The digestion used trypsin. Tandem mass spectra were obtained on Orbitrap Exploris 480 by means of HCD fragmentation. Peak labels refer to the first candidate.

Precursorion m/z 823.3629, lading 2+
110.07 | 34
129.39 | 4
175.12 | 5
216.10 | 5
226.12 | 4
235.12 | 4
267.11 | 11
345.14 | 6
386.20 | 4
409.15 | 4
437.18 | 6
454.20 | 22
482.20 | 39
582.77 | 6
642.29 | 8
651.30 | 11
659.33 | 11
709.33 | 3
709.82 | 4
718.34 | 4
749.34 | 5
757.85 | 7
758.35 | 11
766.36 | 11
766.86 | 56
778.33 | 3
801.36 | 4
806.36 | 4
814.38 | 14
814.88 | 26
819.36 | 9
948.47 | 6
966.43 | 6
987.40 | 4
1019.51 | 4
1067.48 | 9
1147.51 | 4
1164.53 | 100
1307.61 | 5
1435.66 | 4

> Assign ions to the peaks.
175.12 [y1]; 659.33 [y5]; 819.36 [y6]; 966.43 [y7]; 1067.48 [y8]; 1164.53 [y9]; 582.77 [y9²⁺]; 651.30 [y10²⁺]; 216.10 [b2]; 345.14 [b3]; 482.20 [b4]; 987.40 [b8]; 454.20 [a4]; 235.12 [internal HP]; 267.11 [internal EH]; 110.07 [H immonium]

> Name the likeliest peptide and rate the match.
#1 TNEHPTFC[Carbamidomethyl]PVC[Carbamidomethyl]QR, 99%

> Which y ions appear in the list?
y1, y5, y6, y7, y8, y9 and y10.

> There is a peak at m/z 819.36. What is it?
The ion observed at m/z 819.36 is y6. It represents the last 6 residues (CPVCQR), charge 1+.

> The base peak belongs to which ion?
At m/z 1164.53: y9, corresponding to the last 9 residues (PTFCPVCQR), charge 1+.

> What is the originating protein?
IgA Peptidase M64 (BILFYP9_00497, A0A6N2R914, Bacteroides intestinalis), residues 402 to 414; the same sequence is also encoded elsewhere (other genes: 5).